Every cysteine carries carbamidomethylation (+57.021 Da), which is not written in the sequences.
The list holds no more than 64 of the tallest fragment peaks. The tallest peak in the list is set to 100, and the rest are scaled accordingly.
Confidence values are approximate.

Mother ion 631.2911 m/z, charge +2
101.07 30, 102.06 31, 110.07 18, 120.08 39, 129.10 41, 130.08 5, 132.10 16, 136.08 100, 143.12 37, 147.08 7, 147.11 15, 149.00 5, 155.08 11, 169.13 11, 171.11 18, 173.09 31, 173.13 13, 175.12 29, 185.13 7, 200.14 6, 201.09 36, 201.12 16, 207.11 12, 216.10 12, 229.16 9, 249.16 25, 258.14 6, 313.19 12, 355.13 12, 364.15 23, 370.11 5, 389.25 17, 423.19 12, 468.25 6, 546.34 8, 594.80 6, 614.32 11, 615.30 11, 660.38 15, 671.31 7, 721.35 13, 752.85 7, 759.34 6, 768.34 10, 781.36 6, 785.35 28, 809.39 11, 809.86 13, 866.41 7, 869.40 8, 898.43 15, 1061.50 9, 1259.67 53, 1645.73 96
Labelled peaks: 147.11 y1 +K, 423.19 y3 +M[Oxidation]E, 671.31 y5 +TF, 785.35 y6 +N, 898.43 y7 +I, 1061.50 y8 +Y, 201.09 b2 +AE, 364.15 b3 +Y, 129.10 y1-H2O, 130.08 y1-NH3, 258.14 y2-H2O, 721.35 y6-CH4SO, 173.09 a2, 102.06 imm. E, 120.08 imm. F, 136.08 imm. Y
Matches:
  AEYINTFM[Oxidation]EK: near certain
Modified residues: oxidation on M8 | Matched intensity: 41% | Cleavages seen: 6 of 9 | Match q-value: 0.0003 | Observed mass: 1260.568 Da

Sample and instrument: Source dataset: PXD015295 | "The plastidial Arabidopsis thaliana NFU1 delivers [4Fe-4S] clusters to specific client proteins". The specimen is from Arabidopsis thaliana. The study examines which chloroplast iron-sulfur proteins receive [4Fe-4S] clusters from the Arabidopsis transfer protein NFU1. Sample details: material: seedlings; time: 14 days; extract: anti-GFP co-immunoprecipitate. Digestion was done with trypsin. Instrument: Q Exactive. The software merged each recognised isotope cluster into one peak at charge 1.